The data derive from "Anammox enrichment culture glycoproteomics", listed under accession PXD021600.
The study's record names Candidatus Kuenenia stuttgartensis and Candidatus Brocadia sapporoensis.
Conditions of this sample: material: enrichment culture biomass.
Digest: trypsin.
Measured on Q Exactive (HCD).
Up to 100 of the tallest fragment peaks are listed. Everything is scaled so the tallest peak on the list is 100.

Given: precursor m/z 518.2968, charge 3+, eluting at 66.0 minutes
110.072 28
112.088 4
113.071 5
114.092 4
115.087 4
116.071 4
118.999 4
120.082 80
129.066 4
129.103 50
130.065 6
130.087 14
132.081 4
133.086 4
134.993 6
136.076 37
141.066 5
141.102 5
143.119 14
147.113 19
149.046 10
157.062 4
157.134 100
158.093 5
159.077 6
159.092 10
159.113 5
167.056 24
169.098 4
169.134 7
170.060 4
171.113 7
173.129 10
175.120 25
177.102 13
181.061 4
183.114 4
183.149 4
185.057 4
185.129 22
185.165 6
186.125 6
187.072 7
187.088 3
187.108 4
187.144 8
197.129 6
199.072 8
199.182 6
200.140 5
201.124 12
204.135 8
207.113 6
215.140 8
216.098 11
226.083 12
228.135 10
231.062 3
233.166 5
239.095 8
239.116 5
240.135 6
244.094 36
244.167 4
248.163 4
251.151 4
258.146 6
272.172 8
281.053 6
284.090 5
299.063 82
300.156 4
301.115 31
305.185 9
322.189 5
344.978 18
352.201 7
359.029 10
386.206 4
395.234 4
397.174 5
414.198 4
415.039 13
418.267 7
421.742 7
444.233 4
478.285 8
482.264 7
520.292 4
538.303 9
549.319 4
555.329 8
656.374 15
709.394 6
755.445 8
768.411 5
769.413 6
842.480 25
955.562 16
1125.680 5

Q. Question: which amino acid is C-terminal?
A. That is lysine (K).

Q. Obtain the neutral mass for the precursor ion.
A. It comes to 1551.869 Da, via (m/z − 1.00728) × 3.

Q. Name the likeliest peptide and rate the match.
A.
1) AINEGILSVTHLTGK | 99%

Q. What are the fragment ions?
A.
y1 147.113
y2 204.135
y3 305.185
y4 418.267
y5 555.329
y6 656.374
y7 755.445
y8 842.480
y8(2+) 421.742
y9 955.562
y9(2+) 478.285
y11 1125.680
b2 185.129
y1-H2O 129.103
y1-NH3 130.087
y2-H2O 186.125
y2-NH3 187.108
y4-NH3(2+) 201.124
y5-NH3 538.303
a2 157.134
int(EGI) 300.156
int(NEG) 301.115
int(THL) 352.201
int(INEG) 414.198
immonium H 110.072

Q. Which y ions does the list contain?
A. y1, y2, y3, y4, y5, y6, y7, y8, y9 and y11.

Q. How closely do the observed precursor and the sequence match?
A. The calculated m/z comes out at 518.2946, for an error of +4.2 ppm.

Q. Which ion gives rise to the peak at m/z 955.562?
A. The peak at m/z 955.562 belongs to y9, i.e. the last 9 residues (LSVTHLTGK), charge 1+.